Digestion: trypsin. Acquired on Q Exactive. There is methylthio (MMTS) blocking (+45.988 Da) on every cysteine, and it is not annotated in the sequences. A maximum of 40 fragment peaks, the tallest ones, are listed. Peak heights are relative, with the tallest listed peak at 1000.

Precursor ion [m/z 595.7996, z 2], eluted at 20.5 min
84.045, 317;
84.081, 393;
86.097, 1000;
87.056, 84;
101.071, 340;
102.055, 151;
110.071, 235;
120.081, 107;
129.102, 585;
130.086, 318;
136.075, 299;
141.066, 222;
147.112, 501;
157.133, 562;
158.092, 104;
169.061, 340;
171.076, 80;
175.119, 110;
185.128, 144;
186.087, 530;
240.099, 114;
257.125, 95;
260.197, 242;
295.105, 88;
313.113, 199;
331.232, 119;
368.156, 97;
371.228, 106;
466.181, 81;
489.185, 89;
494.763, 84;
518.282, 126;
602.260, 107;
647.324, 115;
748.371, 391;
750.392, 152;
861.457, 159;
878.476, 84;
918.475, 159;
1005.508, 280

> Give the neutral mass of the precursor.
Evaluating 2 × (m/z − 1.00728) gives 1189.585 Da.

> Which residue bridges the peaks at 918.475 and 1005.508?
The distance between the peaks is 87.033, which fits the residue mass of serine (S), 87.032.

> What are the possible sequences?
{"ANSGLTEEEIK": "99%"}

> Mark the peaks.
imm. E-H2O at 84.045; imm. K-NH3 at 84.081; imm. L/I at 86.097; imm. N at 87.056; imm. E at 102.055; y1-H2O at 129.102; y1-NH3 at 130.086; y1 at 147.112; a2 at 158.092; b2-NH3 at 169.061; b2 at 186.087; y2 at 260.197; b4-NH3 at 313.113; y3-H2O at 371.228; internal-TEEE at 489.185; y4 at 518.282; y5 at 647.324; y6 at 748.371; y7 at 861.457; y8 at 918.475; y9 at 1005.508